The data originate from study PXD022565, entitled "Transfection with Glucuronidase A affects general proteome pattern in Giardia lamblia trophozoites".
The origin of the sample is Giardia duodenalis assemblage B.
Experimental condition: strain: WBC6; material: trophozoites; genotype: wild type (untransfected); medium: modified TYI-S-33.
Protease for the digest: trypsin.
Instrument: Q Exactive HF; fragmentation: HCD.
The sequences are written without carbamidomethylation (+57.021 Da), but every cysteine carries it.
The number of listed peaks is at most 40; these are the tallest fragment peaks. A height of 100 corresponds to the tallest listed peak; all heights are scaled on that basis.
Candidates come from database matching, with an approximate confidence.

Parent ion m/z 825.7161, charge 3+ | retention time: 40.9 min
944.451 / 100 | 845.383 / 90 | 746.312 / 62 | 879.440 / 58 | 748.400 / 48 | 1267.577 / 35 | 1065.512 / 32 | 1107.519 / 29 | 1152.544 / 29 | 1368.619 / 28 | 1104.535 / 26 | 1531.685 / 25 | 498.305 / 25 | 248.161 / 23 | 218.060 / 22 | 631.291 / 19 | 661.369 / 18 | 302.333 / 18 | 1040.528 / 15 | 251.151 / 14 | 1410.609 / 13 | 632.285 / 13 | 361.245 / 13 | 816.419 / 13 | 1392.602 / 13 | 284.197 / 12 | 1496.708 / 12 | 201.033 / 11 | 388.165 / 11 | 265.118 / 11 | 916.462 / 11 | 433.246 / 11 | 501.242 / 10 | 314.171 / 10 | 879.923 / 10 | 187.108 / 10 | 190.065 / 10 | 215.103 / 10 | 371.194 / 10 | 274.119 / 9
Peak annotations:
mz,ion
248.161,y2
361.245,y3
498.305,y4
661.369,y5
748.400,y6
879.440,y7
1065.512,y8
1152.544,y9
1267.577,y10
1368.619,y11
1531.685,y12
631.291,b6
746.312,b7
845.383,b8
944.451,b9
1107.519,b10
1410.609,b13
1392.602,b13-H2O
916.462,a9
187.108,internal-VD-CO
190.065,internal-GC-CO
215.103,internal-VD
218.060,internal-GC
251.151,internal-HI
265.118,internal-YT
274.119,internal-SW
314.171,internal-VDV
371.194,internal-GVDV
388.165,internal-SYH
501.242,internal-SYHI
Proposed sequence: KGCEGVDVVYTDSWMSYHITK, very high
Modified residues: only the fixed ones; Explained intensity: 85%; Backbone bonds with an ion: 14 of 20; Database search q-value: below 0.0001; From protein: ornithine carbamoyltransferase (QR46_4600, A0A132NMX2); Organism: Giardia duodenalis; Order not fixed by the main ion series: K1-V6, T20-K21